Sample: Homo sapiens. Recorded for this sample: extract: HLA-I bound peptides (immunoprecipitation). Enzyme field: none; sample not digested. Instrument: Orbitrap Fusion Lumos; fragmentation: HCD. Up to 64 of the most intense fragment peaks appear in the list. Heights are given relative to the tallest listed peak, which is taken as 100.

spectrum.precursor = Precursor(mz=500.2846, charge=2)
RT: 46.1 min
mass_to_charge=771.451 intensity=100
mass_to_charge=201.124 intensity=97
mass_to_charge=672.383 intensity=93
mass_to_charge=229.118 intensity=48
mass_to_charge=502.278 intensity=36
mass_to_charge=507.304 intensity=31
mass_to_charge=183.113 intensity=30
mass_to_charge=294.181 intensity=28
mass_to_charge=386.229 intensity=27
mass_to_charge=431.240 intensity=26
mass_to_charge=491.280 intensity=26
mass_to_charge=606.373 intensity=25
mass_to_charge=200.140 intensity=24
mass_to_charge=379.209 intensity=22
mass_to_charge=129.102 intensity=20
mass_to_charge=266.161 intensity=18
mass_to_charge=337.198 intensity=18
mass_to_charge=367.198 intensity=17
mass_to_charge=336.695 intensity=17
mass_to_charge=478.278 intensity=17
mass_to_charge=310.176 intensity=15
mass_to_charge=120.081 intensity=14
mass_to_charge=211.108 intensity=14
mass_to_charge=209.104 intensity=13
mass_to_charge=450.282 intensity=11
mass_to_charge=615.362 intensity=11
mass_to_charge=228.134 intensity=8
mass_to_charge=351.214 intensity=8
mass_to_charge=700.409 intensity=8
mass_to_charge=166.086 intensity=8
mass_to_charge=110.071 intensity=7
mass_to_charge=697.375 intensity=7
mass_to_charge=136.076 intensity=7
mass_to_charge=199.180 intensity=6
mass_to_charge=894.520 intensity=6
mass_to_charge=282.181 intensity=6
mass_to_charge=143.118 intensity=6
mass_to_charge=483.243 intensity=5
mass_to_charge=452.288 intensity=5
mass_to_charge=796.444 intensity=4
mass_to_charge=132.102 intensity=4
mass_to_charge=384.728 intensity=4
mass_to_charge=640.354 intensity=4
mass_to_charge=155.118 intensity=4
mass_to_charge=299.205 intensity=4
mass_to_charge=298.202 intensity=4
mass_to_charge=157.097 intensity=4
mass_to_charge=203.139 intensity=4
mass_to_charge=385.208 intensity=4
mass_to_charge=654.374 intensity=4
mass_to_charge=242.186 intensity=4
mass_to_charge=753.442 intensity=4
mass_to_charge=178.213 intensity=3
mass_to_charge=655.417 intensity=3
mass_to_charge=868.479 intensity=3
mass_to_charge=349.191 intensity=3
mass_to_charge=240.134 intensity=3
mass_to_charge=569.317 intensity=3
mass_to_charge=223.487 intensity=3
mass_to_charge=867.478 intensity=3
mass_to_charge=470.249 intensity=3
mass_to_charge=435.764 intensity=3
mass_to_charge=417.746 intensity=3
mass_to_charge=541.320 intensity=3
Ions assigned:
y1+ +F 166.086
y2+ +K 294.181
y3+ +H 431.240
y4+ +A 502.278
y5+ +I 615.362
y6+ +G 672.383
y6++ 336.695
y7+ +V 771.451
y7++ 386.229
y8++ +V 435.764
b2+ +EV 229.118
b4+ +VG 385.208
b8++ 417.746
b2-H2O+ 211.108
b3-H2O+ 310.176
b4-H2O+ 367.198
a2+ 201.124
precursor-H2O++ 491.280
VG-CO internal 129.102
VG internal 157.097
AH internal 209.104
HK internal 266.161
AHK internal 337.198
GIAH internal 379.209
IAHK internal 450.282
H immonium 110.071
F immonium 120.081
Best match: EVVGIAHKF (confidence 99%)
Formula: C47H74N12O12; Calculated mass: 998.5549 Da; Intensity explained: 72%; Bond coverage: 8 of 8; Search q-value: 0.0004; Taxon: Homo sapiens; Precursor neutral mass: 998.555 Da; Order not fixed by the main ion series: none